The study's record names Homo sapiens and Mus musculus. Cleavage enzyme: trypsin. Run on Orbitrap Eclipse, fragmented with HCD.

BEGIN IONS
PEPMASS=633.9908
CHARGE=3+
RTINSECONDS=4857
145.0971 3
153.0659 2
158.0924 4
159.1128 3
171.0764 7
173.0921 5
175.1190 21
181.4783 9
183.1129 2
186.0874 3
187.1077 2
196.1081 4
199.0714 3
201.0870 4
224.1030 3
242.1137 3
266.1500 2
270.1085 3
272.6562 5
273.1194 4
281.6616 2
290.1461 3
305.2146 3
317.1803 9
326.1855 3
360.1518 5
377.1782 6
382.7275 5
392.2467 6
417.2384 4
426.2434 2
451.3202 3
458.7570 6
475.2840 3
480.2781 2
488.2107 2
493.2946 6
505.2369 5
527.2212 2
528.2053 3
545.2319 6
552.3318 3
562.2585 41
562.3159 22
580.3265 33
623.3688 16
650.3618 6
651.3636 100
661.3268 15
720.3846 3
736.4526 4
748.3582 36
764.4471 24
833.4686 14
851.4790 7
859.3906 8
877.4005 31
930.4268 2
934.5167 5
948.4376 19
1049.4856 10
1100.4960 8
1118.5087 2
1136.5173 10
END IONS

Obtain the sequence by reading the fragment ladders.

The neutral mass calculated from the precursor m/z 633.9908 and charge 3+ is 1898.951 Da.

For the y series, read from the C-terminus and start from water plus a proton (19.018):
y1 175.1190: +156.1012 = R
y2 290.1461: +115.0271 = D
y3 377.1782: +87.0321 = S
y4 505.2369: +128.0587 = Q
y5 562.2585: +57.0216 = G
y6 661.3268: +99.0683 = V
y7 748.3582: +87.0314 = S
y8 877.4005: +129.0423 = E
y9 948.4376: +71.0371 = A
y10 1049.4856: +101.0480 = T
y11 1136.5173: +87.0317 = S
What is left from the last y ion to MH+: 763.44 = residues not identified by this step

b series, reading in from the N-terminus, initial value a proton (1.007):
b1 392.2467: +391.2394 = S with the terminal +304.21
b2 493.2946: +101.0479 = T
b3 580.3265: +87.0319 = S
b4 651.3636: +71.0371 = A
b5 764.4471: +113.0835 = L/I
b6 851.4790: +87.0319 = S

Peptide matched to the spectrum: [TMTpro]-STSALSTAESVGQSDR, computed mass 1898.951 Da. Caveat: nothing in these steps tells L from I.

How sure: almost certain, 99%
Explained peaks:
| m/z | ion |
|---|---|
| 145.0971 | int TA-CO |
| 158.0924 | y1-NH3 |
| 159.1128 | int SV-CO |
| 173.0921 | int TA |
| 175.1190 | y1 |
| 186.0874 | int GQ |
| 187.1077 | int SV |
| 201.0870 | int AE |
| 273.1194 | y2-NH3 |
| 290.1461 | y2 |
| 305.2146 | tag ion |
| 360.1518 | y3-NH3 |
| 377.1782 | y3 |
| 392.2467 | b1 |
| 475.2840 | b2-H2O |
| 488.2107 | y4-NH3 |
| 493.2946 | b2 |
| 505.2369 | y4 |
| 545.2319 | y5-NH3 |
| 552.3318 | a3 |
| 562.2585 | y5 |
| 562.3159 | b3-H2O |
| 580.3265 | b3 |
| 623.3688 | a4 |
| 651.3636 | b4 |
| 661.3268 | y6 |
| 736.4526 | a5 |
| 748.3582 | y7 |
| 764.4471 | b5 |
| 833.4686 | b6-H2O |
| 851.4790 | b6 |
| 859.3906 | y8-H2O |
| 877.4005 | y8 |
| 930.4268 | y9-H2O |
| 934.5167 | b7-H2O |
| 948.4376 | y9 |
| 1049.4856 | y10 |
| 1118.5087 | y11-H2O |
| 1136.5173 | y11 |